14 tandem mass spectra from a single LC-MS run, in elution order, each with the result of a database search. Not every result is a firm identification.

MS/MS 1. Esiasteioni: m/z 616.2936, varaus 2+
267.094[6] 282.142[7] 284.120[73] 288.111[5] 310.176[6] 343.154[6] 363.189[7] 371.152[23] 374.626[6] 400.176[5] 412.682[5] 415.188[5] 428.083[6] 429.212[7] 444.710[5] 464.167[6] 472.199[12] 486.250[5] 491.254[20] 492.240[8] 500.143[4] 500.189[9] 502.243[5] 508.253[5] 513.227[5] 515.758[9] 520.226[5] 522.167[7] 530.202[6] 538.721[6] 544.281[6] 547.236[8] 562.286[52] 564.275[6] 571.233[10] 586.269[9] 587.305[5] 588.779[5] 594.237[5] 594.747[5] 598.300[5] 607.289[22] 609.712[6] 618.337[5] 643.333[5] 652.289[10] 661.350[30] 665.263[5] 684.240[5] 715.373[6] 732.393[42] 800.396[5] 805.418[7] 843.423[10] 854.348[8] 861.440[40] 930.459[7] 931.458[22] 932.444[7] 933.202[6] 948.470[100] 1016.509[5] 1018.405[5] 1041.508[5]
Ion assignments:
363.189,y3 +STR
491.254,y4 +Q
562.286,y5 +A
661.350,y6 +V
732.393,y7 +A
861.440,y8 +E
948.470,y9 +S
284.120,b3 +SN(-17.03)V
371.152,b4 +S
500.189,b5 +E
571.233,b6 +A
544.281,y5-H2O
643.333,y6-H2O
715.373,y7-NH3
843.423,y8-H2O
930.459,y9-H2O
931.458,y9-NH3
515.758,y10-NH3(2+)
564.275,y11-NH3(2+)
267.094,b3-NH3
652.289,b7-H2O
472.199,a5
607.289,precursor-H2O(2+)
Leading candidate: SN(-17.03)VSEAVAQSTR
Estimated confidence: more likely than not, 70%
Competing matches: none in contention

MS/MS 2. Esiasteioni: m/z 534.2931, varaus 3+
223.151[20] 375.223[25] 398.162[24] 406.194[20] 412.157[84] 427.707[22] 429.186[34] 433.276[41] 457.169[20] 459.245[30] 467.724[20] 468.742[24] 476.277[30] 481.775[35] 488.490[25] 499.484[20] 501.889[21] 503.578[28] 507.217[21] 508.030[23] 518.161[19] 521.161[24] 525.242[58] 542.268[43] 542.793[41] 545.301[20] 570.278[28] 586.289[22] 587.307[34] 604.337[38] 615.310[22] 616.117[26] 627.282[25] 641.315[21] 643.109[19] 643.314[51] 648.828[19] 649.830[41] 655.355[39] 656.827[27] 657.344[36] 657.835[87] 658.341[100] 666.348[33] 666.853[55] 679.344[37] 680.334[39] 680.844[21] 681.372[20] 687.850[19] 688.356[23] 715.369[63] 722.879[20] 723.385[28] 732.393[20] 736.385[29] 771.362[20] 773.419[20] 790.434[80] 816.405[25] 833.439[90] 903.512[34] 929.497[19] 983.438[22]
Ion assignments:
476.277,y4
604.337,y5 +Q
732.393,y6 +Q
833.439,y7 +T
687.850,y11(2+)
655.355,b5
587.307,y5-NH3
715.369,y6-NH3
816.405,y7-NH3
929.497,y8-NH3
615.310,y10-NH3(2+)
679.344,y11-NH3(2+)
429.186,int(QYH)
542.268,int(IQYH)
688.356,y11(2+) iso1
Leading candidate: LIQYHLTQQTK(+43.01)GK
Estimated confidence: more likely than not, 65%
Competing matches: LIQYHLTQQTKGK(+43.01) [less likely, 25%]

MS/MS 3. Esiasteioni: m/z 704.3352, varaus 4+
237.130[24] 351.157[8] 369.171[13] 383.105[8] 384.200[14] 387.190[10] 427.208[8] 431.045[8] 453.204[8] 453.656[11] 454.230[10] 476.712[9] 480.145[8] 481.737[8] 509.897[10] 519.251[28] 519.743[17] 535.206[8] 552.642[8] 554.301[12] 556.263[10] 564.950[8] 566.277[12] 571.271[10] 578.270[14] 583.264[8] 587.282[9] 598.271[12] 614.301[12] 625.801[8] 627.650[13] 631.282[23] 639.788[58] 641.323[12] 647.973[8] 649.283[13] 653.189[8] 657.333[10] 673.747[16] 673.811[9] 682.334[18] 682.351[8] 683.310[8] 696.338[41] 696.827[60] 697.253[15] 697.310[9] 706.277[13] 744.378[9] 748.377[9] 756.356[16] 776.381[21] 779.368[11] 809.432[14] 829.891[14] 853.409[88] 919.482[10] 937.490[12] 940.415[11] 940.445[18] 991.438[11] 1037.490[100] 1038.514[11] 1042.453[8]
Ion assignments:
554.301,y4
641.323,y5 +S
756.356,y6 +D
853.409,y7 +P
427.208,y7(2+)
940.445,y8 +S
1037.490,y9 +P
519.251,y9(2+)
237.130,b2 +VH
384.200,b3 +F
657.333,b6 +TAT
481.737,b9(2+) +HPA
639.788,b12(2+) +NSN(+0.98)
696.338,b13(2+) +I
776.381,b7-H2O
631.282,b12-NH3(2+)
779.368,b15-H2O(2+)
829.891,b16-H2O(2+)
571.271,int(PSTTPS)
Leading candidate: VHFTATHPANSN(+0.98)IPSTTPSPDSELHR
Estimated confidence: about even, 55%
Competing matches: VHFTATHPAN(+0.98)SNIPSTTPSPDSELHR [less likely, 35%]

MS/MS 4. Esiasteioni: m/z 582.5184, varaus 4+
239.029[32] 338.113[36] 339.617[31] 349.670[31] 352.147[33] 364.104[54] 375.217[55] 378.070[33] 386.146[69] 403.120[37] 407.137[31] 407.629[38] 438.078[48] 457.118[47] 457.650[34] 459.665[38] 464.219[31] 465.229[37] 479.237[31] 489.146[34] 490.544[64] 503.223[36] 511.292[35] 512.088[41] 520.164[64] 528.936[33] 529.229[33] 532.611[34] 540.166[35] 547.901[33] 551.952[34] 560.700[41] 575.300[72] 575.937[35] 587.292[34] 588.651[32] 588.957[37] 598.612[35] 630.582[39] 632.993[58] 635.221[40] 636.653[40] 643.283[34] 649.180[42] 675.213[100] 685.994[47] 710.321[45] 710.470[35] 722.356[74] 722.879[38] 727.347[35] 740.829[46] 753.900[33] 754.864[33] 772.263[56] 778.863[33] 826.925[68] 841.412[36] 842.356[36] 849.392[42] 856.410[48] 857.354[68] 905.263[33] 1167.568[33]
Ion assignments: no ion series assigned
Leading candidate: no reliable match

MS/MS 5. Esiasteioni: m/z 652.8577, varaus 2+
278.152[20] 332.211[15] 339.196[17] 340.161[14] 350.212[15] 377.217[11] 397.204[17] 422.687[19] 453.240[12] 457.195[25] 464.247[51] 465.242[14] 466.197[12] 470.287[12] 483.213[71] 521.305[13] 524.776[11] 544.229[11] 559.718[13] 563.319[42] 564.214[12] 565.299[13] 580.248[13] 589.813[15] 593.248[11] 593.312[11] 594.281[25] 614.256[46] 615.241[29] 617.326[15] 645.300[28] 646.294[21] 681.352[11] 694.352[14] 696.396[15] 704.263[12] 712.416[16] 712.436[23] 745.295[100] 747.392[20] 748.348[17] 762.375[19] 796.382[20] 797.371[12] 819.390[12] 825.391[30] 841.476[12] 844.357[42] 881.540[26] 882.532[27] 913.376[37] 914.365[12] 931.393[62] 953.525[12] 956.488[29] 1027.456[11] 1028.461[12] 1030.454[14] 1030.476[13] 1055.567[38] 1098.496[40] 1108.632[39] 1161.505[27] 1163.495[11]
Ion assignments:
278.152,y2 +MK
377.217,y3 +V
464.247,y4 +S
712.436,b6
841.476,b7 +E
Leading candidate: PLLKPYESVMK
Estimated confidence: less likely, 25%
Competing matches: none in contention

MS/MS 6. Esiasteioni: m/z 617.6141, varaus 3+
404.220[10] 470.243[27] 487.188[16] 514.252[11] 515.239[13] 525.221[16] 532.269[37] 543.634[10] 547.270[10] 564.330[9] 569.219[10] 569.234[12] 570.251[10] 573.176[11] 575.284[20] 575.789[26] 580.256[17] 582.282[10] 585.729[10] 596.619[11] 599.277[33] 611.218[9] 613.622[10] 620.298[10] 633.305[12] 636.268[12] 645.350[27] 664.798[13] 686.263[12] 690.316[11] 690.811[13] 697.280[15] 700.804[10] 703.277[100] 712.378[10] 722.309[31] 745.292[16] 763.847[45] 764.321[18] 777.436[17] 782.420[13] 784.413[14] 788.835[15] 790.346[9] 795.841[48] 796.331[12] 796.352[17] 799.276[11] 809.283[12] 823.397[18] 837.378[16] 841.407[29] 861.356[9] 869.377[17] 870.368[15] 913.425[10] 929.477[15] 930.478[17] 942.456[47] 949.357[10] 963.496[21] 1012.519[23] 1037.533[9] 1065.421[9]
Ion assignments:
532.269,y5
645.350,y6 +I
782.420,y7 +H
929.477,y8 +F
664.798,y11(2+) +DHM(+15.99)
722.309,y12(2+) +D
795.841,y13(2+) +F
869.377,y14(2+) +F
788.835,b13(2+)
514.252,y5-H2O
515.239,y5-NH3
690.316,y12-CH4SO(2+)
763.847,y13-CH4SO(2+)
837.378,y14-CH4SO(2+)
569.219,int(HM(+15.99)FH)
930.478,y8 iso1
Leading candidate: IFFDDHM(+15.99)FHIEGAQK
Estimated confidence: almost certain, 99%
Competing matches: none in contention
Monoisotopic mass: 1849.8458 Da | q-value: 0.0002 | Termini: one end was not made by the enzyme | Order taken from the database: D5-M7, E11-A13, Q14-K15

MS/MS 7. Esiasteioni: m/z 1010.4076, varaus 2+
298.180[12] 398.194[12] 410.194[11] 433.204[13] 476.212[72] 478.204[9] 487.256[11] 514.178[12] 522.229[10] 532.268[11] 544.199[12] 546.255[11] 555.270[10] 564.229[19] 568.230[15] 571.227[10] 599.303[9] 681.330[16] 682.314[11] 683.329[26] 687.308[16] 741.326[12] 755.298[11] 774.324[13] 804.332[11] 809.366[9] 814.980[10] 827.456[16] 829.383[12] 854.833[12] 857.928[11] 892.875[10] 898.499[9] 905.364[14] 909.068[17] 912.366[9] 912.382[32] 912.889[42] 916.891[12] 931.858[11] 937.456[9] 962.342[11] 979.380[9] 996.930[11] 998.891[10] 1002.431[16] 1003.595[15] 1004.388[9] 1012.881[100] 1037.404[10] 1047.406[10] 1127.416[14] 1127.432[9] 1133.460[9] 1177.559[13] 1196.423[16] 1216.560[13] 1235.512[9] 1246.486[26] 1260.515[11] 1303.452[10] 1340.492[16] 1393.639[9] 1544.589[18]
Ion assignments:
476.212,y4
687.308,y6 +PN
774.324,y7 +S
681.330,b6
1246.486,b11
1544.589,b14 +SPN
433.204,b4-H2O
1127.432,b10-H2O
Leading candidate: SYLSMVGSC(+57.02)C(+57.02)TSPNPTVC(+57.02)
Estimated confidence: about even, 60%
Competing matches: none in contention

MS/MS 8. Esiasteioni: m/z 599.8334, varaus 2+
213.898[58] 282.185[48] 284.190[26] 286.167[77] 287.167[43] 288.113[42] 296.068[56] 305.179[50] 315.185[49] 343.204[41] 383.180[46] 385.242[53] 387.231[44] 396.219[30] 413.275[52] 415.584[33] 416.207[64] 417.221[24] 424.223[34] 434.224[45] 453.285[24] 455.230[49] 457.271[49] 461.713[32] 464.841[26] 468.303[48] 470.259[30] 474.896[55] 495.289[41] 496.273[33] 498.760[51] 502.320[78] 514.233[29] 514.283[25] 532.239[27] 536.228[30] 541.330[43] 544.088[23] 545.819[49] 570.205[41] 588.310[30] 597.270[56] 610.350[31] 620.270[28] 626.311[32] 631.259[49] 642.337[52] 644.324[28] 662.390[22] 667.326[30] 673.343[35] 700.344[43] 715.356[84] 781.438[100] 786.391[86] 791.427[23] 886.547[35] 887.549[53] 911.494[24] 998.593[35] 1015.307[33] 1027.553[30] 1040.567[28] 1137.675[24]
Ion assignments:
305.179,y3 +ASK
434.224,y4 +E
644.324,y6 +ID(-18.01)
715.356,y7 +A
786.391,y8 +A
413.275,b4
287.167,y3-H2O
416.207,y4-H2O
626.311,y6-H2O
282.185,b3-H2O
Leading candidate: VSILAAID(-18.01)EASK
Estimated confidence: less likely, 25%
Competing matches: VSILAAIDE(-18.01)ASK [less likely, 10%]; VSILAAIDEAS(-18.01)K [less likely, 5%]

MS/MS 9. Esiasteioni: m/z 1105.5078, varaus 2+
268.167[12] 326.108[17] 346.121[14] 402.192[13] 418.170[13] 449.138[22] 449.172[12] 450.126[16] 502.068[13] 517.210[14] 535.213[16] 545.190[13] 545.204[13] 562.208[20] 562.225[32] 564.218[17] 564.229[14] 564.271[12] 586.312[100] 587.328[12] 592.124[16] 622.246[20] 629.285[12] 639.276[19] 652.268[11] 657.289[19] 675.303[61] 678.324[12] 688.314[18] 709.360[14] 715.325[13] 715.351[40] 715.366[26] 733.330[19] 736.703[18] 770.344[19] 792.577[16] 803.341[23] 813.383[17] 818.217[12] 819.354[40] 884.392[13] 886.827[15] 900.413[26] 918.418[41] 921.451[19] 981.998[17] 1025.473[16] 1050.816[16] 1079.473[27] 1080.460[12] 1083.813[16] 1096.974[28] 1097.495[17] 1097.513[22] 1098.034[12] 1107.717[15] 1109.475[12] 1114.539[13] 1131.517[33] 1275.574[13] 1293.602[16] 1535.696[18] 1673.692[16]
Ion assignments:
586.312,y5
715.366,y6 +E
1079.473,y9 +C(+57.02)GF
1535.696,y14
1025.473,y19(2+)
449.138,b4
562.225,b5 +I
675.303,b6 +L
819.354,b8 +GS
918.418,b9 +V
1131.517,b11 +NV
1275.574,y11-NH3
545.204,b5-NH3
657.289,b6-H2O
900.413,b9-H2O
1096.974,precursor-NH3(2+)
402.192,int(SSNI)
Leading candidate: C(+57.02)SSNILGSVNVC(+57.02)GFEPDQVK
Estimated confidence: highly likely, 90%
Competing matches: none in contention
Monoisotopic mass: 2209.0144 Da | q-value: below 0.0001 | Termini: one end was not made by the enzyme | Order taken from the database: S2-N4, G7-S8, N10-V11, C12-F14, P16-K20

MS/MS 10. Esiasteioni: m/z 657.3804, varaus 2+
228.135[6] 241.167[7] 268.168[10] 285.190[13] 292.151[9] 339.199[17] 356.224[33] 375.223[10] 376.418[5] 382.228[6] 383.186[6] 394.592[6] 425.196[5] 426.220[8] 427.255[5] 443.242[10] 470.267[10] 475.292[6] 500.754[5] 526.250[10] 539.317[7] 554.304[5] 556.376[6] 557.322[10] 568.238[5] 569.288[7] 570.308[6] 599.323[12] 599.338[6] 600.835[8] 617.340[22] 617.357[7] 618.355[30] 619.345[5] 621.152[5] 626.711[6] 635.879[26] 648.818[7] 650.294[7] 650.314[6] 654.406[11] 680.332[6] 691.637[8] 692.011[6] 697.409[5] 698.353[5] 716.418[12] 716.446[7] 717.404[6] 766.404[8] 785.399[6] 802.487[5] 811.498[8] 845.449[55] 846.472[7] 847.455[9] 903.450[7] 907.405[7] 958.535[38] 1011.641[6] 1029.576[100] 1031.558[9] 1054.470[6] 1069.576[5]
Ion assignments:
375.223,y3 +EVK
617.357,y5 +LE
716.418,y6 +V
845.449,y7 +E
958.535,y8 +L
1029.576,y9 +A
600.835,y10(2+) +K(+43.01)
285.190,b2 +IK(+43.01)
356.224,b3 +A
697.409,b6 +LEV
470.267,b8(2+) +LE
599.338,y5-H2O
268.168,b2-NH3
339.199,b3-NH3
Leading candidate: IK(+43.01)ALEVLEEVK
Estimated confidence: highly likely, 90%
Competing matches: none in contention
Monoisotopic mass: 1312.7602 Da | Order taken from the database: L7-E8, E9-K11

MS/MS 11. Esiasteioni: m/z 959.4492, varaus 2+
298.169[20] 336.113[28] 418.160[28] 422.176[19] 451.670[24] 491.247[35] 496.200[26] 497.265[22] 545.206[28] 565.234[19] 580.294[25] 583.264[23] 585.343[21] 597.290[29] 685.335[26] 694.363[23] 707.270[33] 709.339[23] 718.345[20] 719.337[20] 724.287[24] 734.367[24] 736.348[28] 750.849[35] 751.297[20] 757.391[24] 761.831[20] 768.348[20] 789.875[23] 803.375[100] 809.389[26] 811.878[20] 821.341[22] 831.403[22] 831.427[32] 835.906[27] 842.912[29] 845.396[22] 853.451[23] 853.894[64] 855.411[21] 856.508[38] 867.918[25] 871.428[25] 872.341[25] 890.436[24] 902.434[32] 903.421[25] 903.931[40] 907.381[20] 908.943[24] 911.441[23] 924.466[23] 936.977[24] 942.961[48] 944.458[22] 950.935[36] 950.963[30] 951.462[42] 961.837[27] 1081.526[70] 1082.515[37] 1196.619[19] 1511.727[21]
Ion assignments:
718.345,y6
831.427,y7 +I
1081.526,y9 +SY
902.434,y15(2+)
1511.727,y13-NH3
707.270,b6-NH3
907.381,b8-NH3
950.935,precursor-NH3(2+)
Leading candidate: NFQGNYISYIDGNVWK
Estimated confidence: about even, 50%
Competing matches: NFQGNYISYLDGNVWK [less likely, 5%]

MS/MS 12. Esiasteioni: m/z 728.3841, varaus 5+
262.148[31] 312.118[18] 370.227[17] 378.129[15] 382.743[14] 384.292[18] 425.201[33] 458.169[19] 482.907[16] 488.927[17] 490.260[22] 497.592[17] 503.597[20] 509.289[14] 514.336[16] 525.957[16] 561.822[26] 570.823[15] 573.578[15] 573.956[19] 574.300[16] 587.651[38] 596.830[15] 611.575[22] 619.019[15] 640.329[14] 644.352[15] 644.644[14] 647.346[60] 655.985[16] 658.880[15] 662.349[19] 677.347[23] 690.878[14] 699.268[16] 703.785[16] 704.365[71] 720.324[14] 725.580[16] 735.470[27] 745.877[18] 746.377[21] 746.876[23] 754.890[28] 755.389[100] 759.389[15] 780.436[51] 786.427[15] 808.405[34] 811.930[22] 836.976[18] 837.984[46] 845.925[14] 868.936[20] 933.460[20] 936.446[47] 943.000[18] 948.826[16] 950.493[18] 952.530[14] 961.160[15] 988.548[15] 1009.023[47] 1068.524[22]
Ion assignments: no ion series assigned
Leading candidate: no confident match

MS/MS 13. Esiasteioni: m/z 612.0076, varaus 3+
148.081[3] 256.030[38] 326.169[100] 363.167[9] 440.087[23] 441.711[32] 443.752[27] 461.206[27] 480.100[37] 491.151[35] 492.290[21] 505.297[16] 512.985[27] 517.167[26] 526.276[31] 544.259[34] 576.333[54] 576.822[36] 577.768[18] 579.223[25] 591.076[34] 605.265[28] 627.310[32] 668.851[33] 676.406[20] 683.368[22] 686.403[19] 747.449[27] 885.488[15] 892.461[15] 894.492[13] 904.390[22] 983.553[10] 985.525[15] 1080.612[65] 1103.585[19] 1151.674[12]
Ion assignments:
676.406,y6
747.449,y7 +A
983.553,y9 +VH
492.290,y9(2+)
1080.612,y10 +P
1151.674,y11 +A
576.333,y11(2+)
326.169,b3 +PID
683.368,b6 +FPI
Leading candidate: PIDFPIAPVHAVSMVLK
Estimated confidence: more likely than not, 75%
Competing matches: none in contention

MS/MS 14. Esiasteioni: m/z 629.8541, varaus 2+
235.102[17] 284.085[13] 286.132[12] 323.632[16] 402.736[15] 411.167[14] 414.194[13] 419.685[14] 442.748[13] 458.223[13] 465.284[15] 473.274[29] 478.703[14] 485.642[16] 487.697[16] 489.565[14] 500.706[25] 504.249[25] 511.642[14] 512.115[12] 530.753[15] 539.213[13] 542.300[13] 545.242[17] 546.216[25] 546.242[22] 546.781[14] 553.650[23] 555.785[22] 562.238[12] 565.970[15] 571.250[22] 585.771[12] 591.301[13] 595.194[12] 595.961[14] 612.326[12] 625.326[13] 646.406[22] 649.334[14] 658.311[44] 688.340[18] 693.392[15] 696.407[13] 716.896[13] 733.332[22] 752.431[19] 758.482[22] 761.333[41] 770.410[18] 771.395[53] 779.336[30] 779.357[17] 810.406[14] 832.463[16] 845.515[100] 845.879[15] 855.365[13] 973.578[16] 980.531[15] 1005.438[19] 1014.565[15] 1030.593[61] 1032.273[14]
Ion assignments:
758.482,y6
845.515,y7 +S
973.578,y8 +Q
1030.593,y9 +G
414.194,b4
770.410,b7 +SLR
Leading candidate: DIGQSLRPLFL
Estimated confidence: almost certain, 99%
Competing matches: none in contention
Monoisotopic mass: 1257.7081 Da | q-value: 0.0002 | Termini: one end was not made by the enzyme | Order taken from the database: D1-I2, L6-R7, P8-L11

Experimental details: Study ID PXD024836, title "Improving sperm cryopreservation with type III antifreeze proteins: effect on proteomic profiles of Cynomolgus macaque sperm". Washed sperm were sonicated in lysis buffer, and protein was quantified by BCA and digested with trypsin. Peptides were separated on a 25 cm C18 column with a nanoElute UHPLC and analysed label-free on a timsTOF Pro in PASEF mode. Experimental condition: organism: Macaca fascicularis; material: sperm. The enzyme used for digestion was trypsin. Mass spectrometer used: timsTOF Pro.